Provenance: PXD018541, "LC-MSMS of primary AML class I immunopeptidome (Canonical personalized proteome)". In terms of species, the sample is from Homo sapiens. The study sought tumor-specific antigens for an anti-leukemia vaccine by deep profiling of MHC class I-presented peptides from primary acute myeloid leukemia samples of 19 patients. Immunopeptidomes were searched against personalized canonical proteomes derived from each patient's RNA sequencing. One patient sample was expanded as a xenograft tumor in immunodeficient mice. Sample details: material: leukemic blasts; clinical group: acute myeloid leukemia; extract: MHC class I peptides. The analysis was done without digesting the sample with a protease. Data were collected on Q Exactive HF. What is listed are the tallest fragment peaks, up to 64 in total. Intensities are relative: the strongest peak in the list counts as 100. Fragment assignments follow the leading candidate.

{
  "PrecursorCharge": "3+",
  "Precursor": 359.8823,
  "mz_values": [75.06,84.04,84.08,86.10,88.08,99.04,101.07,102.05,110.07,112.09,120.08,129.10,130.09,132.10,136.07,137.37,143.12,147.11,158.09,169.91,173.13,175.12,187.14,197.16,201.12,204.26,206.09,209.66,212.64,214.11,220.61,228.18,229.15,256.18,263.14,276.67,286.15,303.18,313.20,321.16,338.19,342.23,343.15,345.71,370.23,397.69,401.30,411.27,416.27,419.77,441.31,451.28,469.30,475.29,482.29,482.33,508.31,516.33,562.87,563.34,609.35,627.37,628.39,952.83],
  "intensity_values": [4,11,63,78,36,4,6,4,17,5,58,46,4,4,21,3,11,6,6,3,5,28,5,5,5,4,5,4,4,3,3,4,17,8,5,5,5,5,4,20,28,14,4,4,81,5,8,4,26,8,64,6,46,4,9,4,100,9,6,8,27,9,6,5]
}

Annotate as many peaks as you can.
175.12 = y1 +R; 338.19 = y2 +Y; 451.28 = y3 +I; 508.31 = y4 +G; 609.35 = y5 +T; 256.18 = b2 +RV; 370.23 = b3 +N; 469.30 = b4 +V; 627.37 = b6 +TG; 158.09 = y1-NH3; 321.16 = y2-NH3; 345.71 = y6-H2O 2+; 120.08 = b2-NH3 2+; 276.67 = b5-H2O 2+; 228.18 = a2; 342.23 = a3; 441.31 = a4; 86.10 = imm L/I; 136.07 = imm Y; 628.39 = b6 isotope

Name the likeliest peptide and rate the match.
* RVNVTGIYR, 0.99

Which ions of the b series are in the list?
b2, b3, b4 and b6.

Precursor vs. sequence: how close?
That is an error of +14.8 ppm, since the calculated m/z is 359.8770.

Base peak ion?
For m/z 508.31, the assignment is y4: the last 4 residues (GIYR), charge 1+.

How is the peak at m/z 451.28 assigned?
m/z 451.28 = y3; the last 3 residues (IYR), charge 1+.